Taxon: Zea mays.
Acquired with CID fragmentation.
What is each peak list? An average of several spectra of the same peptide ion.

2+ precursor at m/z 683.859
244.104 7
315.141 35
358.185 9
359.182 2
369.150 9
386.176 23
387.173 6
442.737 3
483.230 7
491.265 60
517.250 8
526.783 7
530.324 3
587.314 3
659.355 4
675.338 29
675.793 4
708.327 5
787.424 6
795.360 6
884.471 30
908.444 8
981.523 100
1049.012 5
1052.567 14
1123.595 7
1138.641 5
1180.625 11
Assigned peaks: 244.10 is b2; 315.14 is b3; 358.19 is a4; 359.18 is a4 13C; 386.18 is b4; 387.17 is b4 13C; 442.74 is y7++; 483.23 is b5; 491.27 is y8++; 526.78 is y9++; 530.32 is y4; 659.36 is y5; 675.34 is p-NH3++; 708.33 is b7; 787.42 is y6; 884.47 is y7; 981.52 is y8; 1052.57 is y9; 1123.60 is y10; 1180.63 is y11
Suggested sequence: WGAAPPQELLER (secure, 99%)
Modifications: none
Calculated monoisotopic mass: 1365.7041 Da
Intensity explained: 89%
Cleavages seen: 8 of 11
Order not fixed by the main ion series: L9-R12